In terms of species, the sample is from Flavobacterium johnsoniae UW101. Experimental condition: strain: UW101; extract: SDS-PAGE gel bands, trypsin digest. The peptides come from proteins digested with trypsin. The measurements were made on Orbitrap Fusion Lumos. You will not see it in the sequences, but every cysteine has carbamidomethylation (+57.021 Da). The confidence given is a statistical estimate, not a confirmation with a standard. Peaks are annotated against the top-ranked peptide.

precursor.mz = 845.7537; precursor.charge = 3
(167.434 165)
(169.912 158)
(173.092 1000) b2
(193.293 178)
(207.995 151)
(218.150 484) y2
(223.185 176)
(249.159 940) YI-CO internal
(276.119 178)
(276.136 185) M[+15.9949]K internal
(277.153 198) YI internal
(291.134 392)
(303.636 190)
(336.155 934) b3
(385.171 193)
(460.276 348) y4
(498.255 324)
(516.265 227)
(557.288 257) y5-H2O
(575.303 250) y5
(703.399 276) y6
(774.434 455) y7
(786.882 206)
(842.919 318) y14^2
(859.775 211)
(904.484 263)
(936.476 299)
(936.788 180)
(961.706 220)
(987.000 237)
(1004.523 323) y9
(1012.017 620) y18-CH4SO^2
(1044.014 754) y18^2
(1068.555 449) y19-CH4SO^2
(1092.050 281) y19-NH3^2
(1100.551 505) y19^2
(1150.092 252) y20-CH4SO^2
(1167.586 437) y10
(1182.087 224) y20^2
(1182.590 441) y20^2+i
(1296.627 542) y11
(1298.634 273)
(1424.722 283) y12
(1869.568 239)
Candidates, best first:
- TAYIDTSVLM[+15.9949]KEYTEAKDLEAK	firm
Theoretical neutral mass: 2534.2462 Da
Precursor error: -2.7 ppm
Backbone bonds with an ion: 13 of 21
Protein: Outer membrane chaperone Skp (OmpH) (Fjoh_1000, A5FL83)
Protein positions: 28-49
Taxon: Flavobacterium johnsoniae
Measured neutral mass: 2534.239 Da